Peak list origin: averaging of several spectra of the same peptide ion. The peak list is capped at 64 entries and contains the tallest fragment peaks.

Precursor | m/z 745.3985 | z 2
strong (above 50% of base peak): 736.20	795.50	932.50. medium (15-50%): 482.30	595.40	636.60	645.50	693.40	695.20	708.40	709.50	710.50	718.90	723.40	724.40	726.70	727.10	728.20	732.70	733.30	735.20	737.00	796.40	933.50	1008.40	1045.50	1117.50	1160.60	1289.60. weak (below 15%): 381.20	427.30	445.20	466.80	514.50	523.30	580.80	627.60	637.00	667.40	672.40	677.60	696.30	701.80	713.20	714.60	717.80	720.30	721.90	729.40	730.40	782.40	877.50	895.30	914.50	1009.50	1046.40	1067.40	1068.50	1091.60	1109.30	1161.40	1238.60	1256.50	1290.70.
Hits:
* SIEDIHSLLTFSK (near certain)
Modifications: none | Formula: C67H108N16O22 | Calculated monoisotopic mass: 1488.7824 Da | Bonds covered: 10 of 12 | Source protein: Eukaryotic translation initiation factor 3 subunit A (tif32, O74760) | Residues: 254-266 | Stretches of unproven order: S1-I2, S12-K13
Peak identities: y3 = 381.20, b4-H2O = 427.30, b4 = 445.20, y8++ = 466.80, y4 = 482.30, y9++ = 523.30, y10++ = 580.80, y5 = 595.40, y11++ = 645.50, b6 = 695.20, b6 13C = 696.30, y6 = 708.40, p-H2O++ = 736.20, b7 = 782.40, y7 = 795.50, y7 13C = 796.40, b8-H2O = 877.50, b8 = 895.30, y8-H2O = 914.50, y8 = 932.50, y8 13C = 933.50, b9 = 1008.40, b9 13C = 1009.50, y9 = 1045.50, y9 13C = 1046.40, b10-H2O = 1091.60, y10 = 1160.60, y10 13C = 1161.40, b11-H2O = 1238.60, b11 = 1256.50, y11 = 1289.60, y11 13C = 1290.70

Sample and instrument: The sample is from Schizosaccharomyces pombe. Peptide fragmentation: CID. Low-resolution MS/MS; allow 0.5 m/z on fragment masses.